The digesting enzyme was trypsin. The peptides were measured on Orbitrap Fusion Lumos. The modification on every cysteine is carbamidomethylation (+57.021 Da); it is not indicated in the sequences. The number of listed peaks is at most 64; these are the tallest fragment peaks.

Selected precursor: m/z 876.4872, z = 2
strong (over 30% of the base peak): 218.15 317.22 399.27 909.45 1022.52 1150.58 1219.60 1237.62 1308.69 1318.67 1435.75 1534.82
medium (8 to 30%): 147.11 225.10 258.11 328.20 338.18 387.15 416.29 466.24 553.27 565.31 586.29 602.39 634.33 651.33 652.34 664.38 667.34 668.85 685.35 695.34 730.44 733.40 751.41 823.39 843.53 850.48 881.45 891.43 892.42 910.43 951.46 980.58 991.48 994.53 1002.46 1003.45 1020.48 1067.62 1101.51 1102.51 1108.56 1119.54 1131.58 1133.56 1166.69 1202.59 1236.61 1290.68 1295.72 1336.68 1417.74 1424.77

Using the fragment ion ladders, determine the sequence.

Charge 2+ and m/z 876.4872 put the neutral mass of the precursor at 1750.960 Da.

The y series is read from the C-terminus and starts from water plus a proton (19.018):
y1 147.11: +128.09 = K
y2 218.15: +71.04 = A
y3 317.22: +99.07 = V
y4 416.29: +99.07 = V
y6 602.39: +186.10 = maybe S + V; order not shown
y7 730.44: +128.05 = Q
y8 843.53: +113.09 = L/I
y10 1067.62: +224.09 = maybe H + S; order not shown
y11 1166.69: +99.07 = V
y12 1295.72: +129.03 = E
y13 1424.77: +129.05 = E
Intact peptide (MH+) less the final y ion: 327.20 = unidentified residues

b ladder, read from the N-terminal end, beginning with a proton (1.007):
b? 328.20: +327.19 = unidentified residues
b? 586.29: +258.09 = possibly E + E
b? 685.35: +99.06 = V
b? 909.45: +224.10 = maybe H + S; order not shown
b? 1022.52: +113.07 = L/I
b? 1150.58: +128.06 = Q
b? 1237.62: +87.04 = S
b? 1336.68: +99.06 = V
b? 1435.75: +99.07 = V
b? 1534.82: +99.07 = V
MH+ minus water minus the last b ion: 199.14 = maybe A + K; order not shown

These singly charged ions give only part of the sequence: [327.19 Da]EEV[224.10 Da]LQSVVVAK. Any L could be I.

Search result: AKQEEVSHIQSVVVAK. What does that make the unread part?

AKQ accounts for the 327.19 gap (calc. 327.191).
SH accounts for the 224.10 gap (calc. 224.091).
Total: 1750.958 Da calculated, 1750.960 Da from the precursor.

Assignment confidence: 95%
Annotated peaks: y_1 = 147.11 | y_2 = 218.15 | internal SH = 225.10 | internal QE = 258.11 | y_3 = 317.22 | b_3 = 328.20 | internal SHI = 338.18 | internal QEE = 387.15 | y_4 = 416.29 | internal SHIQ = 466.24 | b_5 = 586.29 | y_6 = 602.39 | b_6-H2O = 667.34 | b_12++ = 668.85 | b_6 = 685.35 | y_7 = 730.44 | y_8 = 843.53 | a_8 = 881.45 | b_8-H2O = 891.43 | b_8-NH3 = 892.42 | b_8 = 909.45 | a_9 = 994.53 | b_9 = 1022.52 | y_10 = 1067.62 | b_10-NH3 = 1133.56 | b_10 = 1150.58 | y_11 = 1166.69 | b_11-H2O = 1219.60 | b_11 = 1237.62 | y_12 = 1295.72 | a_12 = 1308.69 | b_12-H2O = 1318.67 | b_12 = 1336.68 | b_13-H2O = 1417.74 | y_13 = 1424.77 | b_13 = 1435.75 | b_14 = 1534.82